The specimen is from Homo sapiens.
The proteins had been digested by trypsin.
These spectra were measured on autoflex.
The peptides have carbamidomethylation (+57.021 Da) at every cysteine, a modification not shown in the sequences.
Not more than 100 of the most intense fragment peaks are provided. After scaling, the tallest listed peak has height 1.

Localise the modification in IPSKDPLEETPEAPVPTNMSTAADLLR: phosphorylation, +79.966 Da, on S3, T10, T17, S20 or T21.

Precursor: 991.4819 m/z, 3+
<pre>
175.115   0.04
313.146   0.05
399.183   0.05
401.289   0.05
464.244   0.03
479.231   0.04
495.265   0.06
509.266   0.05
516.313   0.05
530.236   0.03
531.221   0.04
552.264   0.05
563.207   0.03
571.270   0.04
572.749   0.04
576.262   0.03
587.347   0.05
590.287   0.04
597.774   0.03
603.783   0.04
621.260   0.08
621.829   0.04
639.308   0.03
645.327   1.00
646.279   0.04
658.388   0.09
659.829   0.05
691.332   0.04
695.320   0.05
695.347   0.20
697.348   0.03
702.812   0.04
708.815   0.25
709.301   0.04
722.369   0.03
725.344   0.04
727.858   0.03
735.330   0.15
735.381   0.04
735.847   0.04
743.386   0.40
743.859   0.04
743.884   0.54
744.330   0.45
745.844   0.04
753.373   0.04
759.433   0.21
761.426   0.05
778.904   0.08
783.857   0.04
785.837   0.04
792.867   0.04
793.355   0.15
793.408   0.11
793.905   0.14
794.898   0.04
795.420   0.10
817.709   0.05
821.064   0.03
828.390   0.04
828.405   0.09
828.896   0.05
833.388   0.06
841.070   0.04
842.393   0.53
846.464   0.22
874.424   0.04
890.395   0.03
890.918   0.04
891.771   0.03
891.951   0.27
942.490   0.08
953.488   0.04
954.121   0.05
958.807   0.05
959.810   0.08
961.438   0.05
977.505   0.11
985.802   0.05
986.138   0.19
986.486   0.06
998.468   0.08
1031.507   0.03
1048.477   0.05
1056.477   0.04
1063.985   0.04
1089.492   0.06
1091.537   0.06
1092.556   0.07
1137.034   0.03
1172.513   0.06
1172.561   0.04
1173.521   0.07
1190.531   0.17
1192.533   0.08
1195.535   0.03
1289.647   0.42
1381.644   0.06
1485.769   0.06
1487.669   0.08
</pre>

Judged by b5 at 621.260, y18++ at 942.490 and b9 at 1089.492, the fit is to S3 and not to T10. Checked against y12++ at 645.327, b13++ at 744.330 and b15++ at 842.393: S3 fits, no fit for T17. Looking at y12++ at 645.327, b13++ at 744.330 and b15++ at 842.393, the match is with S3, not with S20. The site is S3, that is, IPS(ph)KDPLEETPEAPVPTNMSTAADLLR.

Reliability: secure, 98%
Marked peaks: internal TPEA (399.183) | y3 (401.289) | internal PVPTN (509.266) | y4 (516.313) | internal PTNMS (531.221) | y5 (587.347) | b5 (621.260) | y12++ (645.327) | y6 (658.388) | b12-H3PO4++ (659.829) | b13-H3PO4++ (695.347) | b12++ (708.815) | b13-H2O++ (735.330) | y14++ (743.386) | y14++ isotope (743.884) | b13++ (744.330) | y7 (759.433) | y15++ (778.904) | b14-H2O++ (783.857) | b14++ (792.867) | b15-H3PO4++ (793.408) | b15-H3PO4++ isotope (793.905) | b15-H2O++ (833.388) | b15++ (842.393) | y8 (846.464) | b16++ (890.918) | y17++ (891.951) | y18++ (942.490) | prec-H3PO4+++ (958.807) | y9 (977.505) | prec-NH3+++ (985.802) | b18++ (998.468) | b19++ (1063.985) | b9 (1089.492) | y10 (1091.537) | b10-H3PO4 (1092.556) | b10-H2O (1172.513) | b10-H2O isotope (1173.521) | b10 (1190.531) | y12 (1289.647) | y25++ (1381.644) | y14 (1485.769) | b13 (1487.669)